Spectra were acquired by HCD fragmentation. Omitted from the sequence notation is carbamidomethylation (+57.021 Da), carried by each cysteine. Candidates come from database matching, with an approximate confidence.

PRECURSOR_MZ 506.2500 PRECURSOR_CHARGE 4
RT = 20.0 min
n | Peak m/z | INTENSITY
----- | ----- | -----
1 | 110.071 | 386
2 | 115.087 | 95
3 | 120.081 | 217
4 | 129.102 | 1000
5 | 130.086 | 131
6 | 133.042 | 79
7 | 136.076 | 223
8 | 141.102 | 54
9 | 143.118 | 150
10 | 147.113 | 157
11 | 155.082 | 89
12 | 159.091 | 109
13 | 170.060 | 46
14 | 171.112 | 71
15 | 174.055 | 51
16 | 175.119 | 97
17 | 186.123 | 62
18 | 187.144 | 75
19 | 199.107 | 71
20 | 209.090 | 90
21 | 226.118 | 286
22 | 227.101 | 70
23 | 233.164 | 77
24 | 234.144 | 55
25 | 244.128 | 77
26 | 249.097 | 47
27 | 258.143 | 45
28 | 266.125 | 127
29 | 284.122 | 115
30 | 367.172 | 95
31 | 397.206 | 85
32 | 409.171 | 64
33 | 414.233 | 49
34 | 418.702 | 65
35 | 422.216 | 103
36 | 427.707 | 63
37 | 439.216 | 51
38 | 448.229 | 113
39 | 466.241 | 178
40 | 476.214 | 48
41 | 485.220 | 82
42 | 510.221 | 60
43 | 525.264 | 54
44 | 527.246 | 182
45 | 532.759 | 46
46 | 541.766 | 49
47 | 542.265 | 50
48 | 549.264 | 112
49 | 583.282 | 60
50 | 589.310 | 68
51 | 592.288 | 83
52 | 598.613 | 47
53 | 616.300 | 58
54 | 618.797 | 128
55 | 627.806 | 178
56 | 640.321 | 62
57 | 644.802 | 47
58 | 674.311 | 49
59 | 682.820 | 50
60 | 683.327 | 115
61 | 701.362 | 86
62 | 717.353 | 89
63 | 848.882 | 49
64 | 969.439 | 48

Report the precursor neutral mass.
2020.971 Da. Working: subtract the proton mass 1.00728 from the m/z, then multiply by 4.

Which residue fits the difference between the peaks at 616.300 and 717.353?
The spacing of 101.053 matches threonine (T), whose residue mass is 101.048.

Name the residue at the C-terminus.
Lysine (K)

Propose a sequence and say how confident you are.
#1 DKPGELQATLDHTGHTSSK (90%)

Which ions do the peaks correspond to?
110.071 [imm. H] | 129.102 [y1-H2O] | 130.086 [y1-NH3] | 147.113 [y1] | 226.118 [b2-H2O] | 227.101 [b2-NH3] | 234.144 [y2] | 244.128 [b2] | 284.122 [PGE internal] | 397.206 [PGEL internal] | 414.233 [LQAT internal] | 418.702 [y8-H2O++] | 427.707 [y8++] | 476.214 [y9-H2O++] | 485.220 [y9++] | 510.221 [b5-NH3] | 525.264 [PGELQ internal] | 527.246 [b5] | 532.759 [y10-H2O++] | 541.766 [y10++] | 542.265 [y15+++] | 583.282 [y11-H2O++] | 592.288 [y11++] | 616.300 [y6] | 618.797 [y12-H2O++] | 627.806 [y12++] | 640.321 [b6] | 644.802 [b12-NH3++] | 682.820 [y13-H2O++] | 683.327 [y13-NH3++] | 717.353 [y7] | 969.439 [y9]